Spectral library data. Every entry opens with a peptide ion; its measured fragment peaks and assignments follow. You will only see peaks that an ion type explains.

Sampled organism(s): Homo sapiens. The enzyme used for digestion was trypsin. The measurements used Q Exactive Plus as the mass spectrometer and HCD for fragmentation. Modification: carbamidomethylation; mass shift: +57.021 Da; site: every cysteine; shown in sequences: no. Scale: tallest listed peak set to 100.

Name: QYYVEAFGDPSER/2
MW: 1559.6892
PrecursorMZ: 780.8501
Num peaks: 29
120.081 9 Imm-F
136.076 47 Imm-Y
175.119 10 y1
201.125 4 VE-CO internal
229.119 9 VE internal
264.134 35 a2
274.119 11 b2-H2O
275.103 5 b2-NH3
292.129 26 b2
392.181 5 YVE internal
437.185 9 b3-H2O
438.167 27 b3-NH3
455.191 27 b3
471.224 4 y4-NH3
488.247 100 y4
536.250 6 b4-H2O
537.239 16 b4-NH3
603.269 6 y5
660.296 30 y6
665.293 5 b5-H2O
666.281 9 b5-NH3
771.844 41 prec-H2O++
807.361 36 y7
878.397 54 y8
989.441 7 y9-H2O
1007.441 61 y9
1055.449 13 b9-H2O
1106.509 35 y10
1269.574 40 y11
Estimated probability: 99%